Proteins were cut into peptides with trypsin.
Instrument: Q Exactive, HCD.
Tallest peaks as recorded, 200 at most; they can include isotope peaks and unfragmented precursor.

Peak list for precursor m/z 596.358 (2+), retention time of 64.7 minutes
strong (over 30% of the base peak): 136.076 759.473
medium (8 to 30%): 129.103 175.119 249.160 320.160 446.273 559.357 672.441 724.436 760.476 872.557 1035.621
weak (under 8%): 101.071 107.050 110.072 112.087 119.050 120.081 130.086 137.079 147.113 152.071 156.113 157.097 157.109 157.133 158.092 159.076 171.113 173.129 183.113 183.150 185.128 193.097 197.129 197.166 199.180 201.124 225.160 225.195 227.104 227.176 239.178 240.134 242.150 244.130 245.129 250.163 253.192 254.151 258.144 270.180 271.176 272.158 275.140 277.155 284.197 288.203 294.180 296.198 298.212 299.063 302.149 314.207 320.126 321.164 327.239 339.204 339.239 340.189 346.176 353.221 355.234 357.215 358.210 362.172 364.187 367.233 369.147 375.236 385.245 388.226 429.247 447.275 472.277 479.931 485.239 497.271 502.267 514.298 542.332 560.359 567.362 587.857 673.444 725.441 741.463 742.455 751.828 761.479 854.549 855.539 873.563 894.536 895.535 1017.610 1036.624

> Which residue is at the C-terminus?
R (arginine).

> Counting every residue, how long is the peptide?
11 residues in total.

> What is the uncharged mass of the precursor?
By the relation M = (m/z − 1.00728) × 2, M is 1190.701 Da.

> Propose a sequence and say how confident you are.
GVYLSLLASLR
Match confidence: 99%

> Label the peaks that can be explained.
| m/z | ion |
|---|---|
| 136.076 | Y immonium |
| 759.473 | y7 |
| 129.103 | a2 |
| 872.557 | y8 |
| 559.357 | y5 |
| 672.441 | y6 |
| 760.476 | y7 13C |
| 446.273 | y4 |
| 249.160 | YL-CO internal |
| 320.160 | b3 |
| 175.119 | y1 |
| 1035.621 | y9 |
| 201.124 | LS internal |
| 375.236 | y3 |
| 873.563 | y8 13C |
| 157.097 | b2 |
| 137.079 | Y immonium 13C |
| 173.129 | LS-CO internal |
| 1036.624 | y9 13C |
| 277.155 | YL internal |
| 288.203 | y2 |
| 673.444 | y6 13C |
| 560.359 | y5 13C |
| 185.128 | LA internal |
| 346.176 | YLS-H2O internal |
| 364.187 | YLS internal |
| 358.210 | y3-NH3 |
| 158.092 | y1-NH3 |
| 271.176 | y2-NH3 |
| 314.207 | LSL internal |
| 296.198 | LSL-H2O internal |
| 447.275 | y4 13C |
| 157.133 | LA-CO internal |
| 429.247 | y4-NH3 |
| 321.164 | b3 13C |
| 741.463 | y7-H2O |
| 250.163 | YL-CO internal 13C |
| 502.267 | b5-H2O |
| 761.479 | y7 13C2 |
| 254.151 | LAS-H2O internal |
| 854.549 | y8-H2O |
| 542.332 | y5-NH3 |
| 298.212 | LLA internal |
| 227.176 | LL internal |
| 385.245 | SLLA internal |
| 855.539 | y8-NH3 |
| 183.113 | LS-H2O internal |
| 302.149 | b3-H2O |
| 157.109 | y1-H2O |
| 199.180 | LL-CO internal |
| 112.087 | R-NH3 immonium |
| 159.076 | AS internal |
| 272.158 | LAS internal |

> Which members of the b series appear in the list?
b2 and b3.

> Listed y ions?
y1, y2, y3, y4, y5, y6, y7, y8 and y9.